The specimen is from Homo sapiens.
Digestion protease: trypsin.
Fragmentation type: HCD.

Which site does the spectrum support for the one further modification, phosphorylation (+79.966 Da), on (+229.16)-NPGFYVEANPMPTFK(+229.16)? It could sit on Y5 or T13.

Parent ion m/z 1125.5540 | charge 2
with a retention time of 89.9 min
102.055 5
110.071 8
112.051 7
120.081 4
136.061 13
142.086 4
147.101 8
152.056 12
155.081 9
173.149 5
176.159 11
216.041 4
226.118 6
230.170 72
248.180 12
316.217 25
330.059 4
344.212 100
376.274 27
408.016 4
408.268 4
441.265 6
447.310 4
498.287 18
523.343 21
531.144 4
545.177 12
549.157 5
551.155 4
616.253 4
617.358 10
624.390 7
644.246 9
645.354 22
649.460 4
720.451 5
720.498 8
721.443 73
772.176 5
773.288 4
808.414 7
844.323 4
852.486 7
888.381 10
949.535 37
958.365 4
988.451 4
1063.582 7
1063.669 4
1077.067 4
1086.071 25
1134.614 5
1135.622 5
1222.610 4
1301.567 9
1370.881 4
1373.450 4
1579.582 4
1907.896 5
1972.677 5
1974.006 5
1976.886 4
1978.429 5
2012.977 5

What is seen for y4 at 721.443, b5 at 888.381 and y6 at 949.535 fits Y5 and does not fit T13. So it is Y5: (+229.16)-NPGFY(+79.97)VEANPMPTFK(+229.16).

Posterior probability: 0.99
Assigned peaks: 376.274 y1; 523.343 y2; 624.390 y3; 721.443 y4; 852.486 y5; 949.535 y6; 1063.582 y7; 1134.614 y8; 344.212 b1; 441.265 b2; 498.287 b3; 645.354 b4; 888.381 b5; 1301.567 b9; 316.217 a1; 617.358 a4; 155.081 PG internal; 545.177 PGFY(+79.97) internal; 644.246 PGFY(+79.97)V internal; 773.288 PGFY(+79.97)VE internal; 102.055 immonium E; 120.081 immonium F; 216.041 immonium Y(ph); 230.170 cleaved tag; 1135.622 y8 M+1